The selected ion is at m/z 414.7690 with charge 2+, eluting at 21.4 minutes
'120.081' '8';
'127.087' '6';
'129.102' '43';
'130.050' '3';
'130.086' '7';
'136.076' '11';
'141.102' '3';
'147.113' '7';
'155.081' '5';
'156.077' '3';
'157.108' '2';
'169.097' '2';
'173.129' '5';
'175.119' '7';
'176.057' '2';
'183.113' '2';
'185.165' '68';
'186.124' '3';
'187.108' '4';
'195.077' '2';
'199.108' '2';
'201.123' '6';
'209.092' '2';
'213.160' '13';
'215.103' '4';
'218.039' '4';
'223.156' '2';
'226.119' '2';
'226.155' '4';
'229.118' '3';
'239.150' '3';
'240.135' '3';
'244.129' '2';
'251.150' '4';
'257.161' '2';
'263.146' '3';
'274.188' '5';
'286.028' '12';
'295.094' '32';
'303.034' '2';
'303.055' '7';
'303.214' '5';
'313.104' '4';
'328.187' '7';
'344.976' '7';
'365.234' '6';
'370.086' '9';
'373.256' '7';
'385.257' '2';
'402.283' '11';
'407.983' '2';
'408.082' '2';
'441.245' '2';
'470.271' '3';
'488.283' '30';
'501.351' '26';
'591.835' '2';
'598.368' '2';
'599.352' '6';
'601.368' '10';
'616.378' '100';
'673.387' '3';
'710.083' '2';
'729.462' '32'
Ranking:
1. VLDVVRK 99%
Mods: none
Share of listed intensity explained: 60%
Bond coverage: 6 of 6
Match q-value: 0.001
Precursor neutral mass: 827.523 Da
Peptide ends: one end was not made by the enzyme
What each peak is: 129.102 is y1-H2O; 130.086 is y1-NH3; 147.113 is y1; 185.165 is a2; 187.108 is int. DV-CO; 201.123 is int. LD-CO; 213.160 is b2; 215.103 is int. DV; 229.118 is int. LD; 303.214 is y2; 328.187 is b3; 365.234 is y6++; 385.257 is y3-NH3; 402.283 is y3; 470.271 is int. DVVR; 501.351 is y4; 598.368 is y5-H2O; 599.352 is y5-NH3; 616.378 is y5; 729.462 is y6

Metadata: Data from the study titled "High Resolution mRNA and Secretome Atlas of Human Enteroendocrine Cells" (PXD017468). Biological source: Homo sapiens. Sample conditions: material: organoid conditioned medium; treatment: forskolin; dose: 10 µM; time: 24 h secretion after 5 days differentiation; extract: 10 kDa filtrate, endogenous peptides. Protein cleavage by trypsin. The spectra come from Q Exactive HF, and fragmentation was by HCD.